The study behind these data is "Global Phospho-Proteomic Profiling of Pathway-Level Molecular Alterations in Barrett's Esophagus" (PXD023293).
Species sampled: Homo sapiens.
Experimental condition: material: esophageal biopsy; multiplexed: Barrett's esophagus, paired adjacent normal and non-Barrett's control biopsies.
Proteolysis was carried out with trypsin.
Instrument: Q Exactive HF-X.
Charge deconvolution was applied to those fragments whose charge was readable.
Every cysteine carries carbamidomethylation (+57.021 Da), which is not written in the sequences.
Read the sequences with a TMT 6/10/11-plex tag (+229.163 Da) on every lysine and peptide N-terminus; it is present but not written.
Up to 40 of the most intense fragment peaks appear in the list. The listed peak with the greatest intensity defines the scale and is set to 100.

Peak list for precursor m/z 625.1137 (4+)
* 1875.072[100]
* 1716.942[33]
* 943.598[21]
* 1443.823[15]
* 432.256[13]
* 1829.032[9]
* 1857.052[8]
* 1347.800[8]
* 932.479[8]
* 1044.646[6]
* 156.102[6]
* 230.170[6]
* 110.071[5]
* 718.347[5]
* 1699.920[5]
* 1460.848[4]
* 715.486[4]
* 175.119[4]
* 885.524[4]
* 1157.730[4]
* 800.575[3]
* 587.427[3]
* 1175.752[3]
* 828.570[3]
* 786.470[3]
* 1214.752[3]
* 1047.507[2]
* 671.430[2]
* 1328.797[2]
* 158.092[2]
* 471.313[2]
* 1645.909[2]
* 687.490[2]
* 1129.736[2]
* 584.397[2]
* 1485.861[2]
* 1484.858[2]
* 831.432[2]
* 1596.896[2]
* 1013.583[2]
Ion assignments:
- y6, 1175.752
- y8, 1347.800
- y9, 1484.858
- b2, 471.313
- b3, 584.397
- b4, 671.430
- b6, 885.524
- b7, 1013.583
- y6-H2O, 1157.730
- immonium H, 110.071
- cleaved tag, 230.170
- y9 13C, 1485.861
Putative peptide: LQISVDQHGDNLKNTK (prob. 0.90)
PTMs: only the fixed ones | Elemental formula: C100[13C]12H188N27[15N]3O33 | Theoretical neutral mass: 2496.4269 Da | Precursor mass error: -0.5 ppm | Bonds covered: 7 of 15 | Source protein: Keratin, type II cytoskeletal 4 (KRT4, P19013) | Protein positions: 337-352